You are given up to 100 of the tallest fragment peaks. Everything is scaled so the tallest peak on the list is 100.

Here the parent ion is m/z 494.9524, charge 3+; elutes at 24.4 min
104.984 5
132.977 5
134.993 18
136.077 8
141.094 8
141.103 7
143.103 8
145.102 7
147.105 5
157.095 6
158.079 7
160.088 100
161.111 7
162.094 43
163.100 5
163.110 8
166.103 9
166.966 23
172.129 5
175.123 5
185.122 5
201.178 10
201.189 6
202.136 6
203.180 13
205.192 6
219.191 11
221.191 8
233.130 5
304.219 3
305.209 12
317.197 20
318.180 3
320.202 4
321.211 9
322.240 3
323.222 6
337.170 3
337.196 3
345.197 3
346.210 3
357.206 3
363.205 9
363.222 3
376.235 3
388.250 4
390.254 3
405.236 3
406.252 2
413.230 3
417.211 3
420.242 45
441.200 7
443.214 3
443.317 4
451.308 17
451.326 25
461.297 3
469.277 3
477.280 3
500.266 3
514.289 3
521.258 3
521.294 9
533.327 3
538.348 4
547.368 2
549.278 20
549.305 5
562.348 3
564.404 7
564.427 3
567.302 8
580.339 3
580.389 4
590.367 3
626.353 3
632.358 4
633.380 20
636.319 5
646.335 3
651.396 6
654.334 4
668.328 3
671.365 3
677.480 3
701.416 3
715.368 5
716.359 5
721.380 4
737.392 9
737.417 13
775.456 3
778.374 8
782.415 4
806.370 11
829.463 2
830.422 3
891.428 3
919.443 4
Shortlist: {"(itraq8)-DEPC(cam)LLK(itraq8)": "99%"}
Mass error: -1.3 ppm
Intensity explained: 17%
Bonds covered: 6 of 6
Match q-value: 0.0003
From protein: Filamin-B (Flnb, Q80X90)
Position in protein: 1949-1955
Organism: Mus musculus
Order taken from the database: none
What each peak is:
- b1, 420.242
- y1, 451.326
- a2, 521.294
- y2-NH3, 547.368
- b2, 549.278
- y2, 564.404
- b3, 646.335
- y3, 677.480
- a4, 778.374
- b4, 806.370
- b5, 919.443

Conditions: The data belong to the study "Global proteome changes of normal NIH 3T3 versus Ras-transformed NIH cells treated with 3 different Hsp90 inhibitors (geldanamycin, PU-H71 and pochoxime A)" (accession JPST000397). The biological material was derived from Mus musculus. Sample conditions: material: cultured fibroblast cells; time: 24 h treatment; medium: DMEM with 10% fetal bovine serum; mixed in run: normal NIH-3T3 and Ras-transformed NIH-3T3 cells treated with vehicle (DMSO), geldanamycin, PU-H71 or pochoxime A. Protease used: trypsin. Instrument for these spectra: TripleTOF 5600.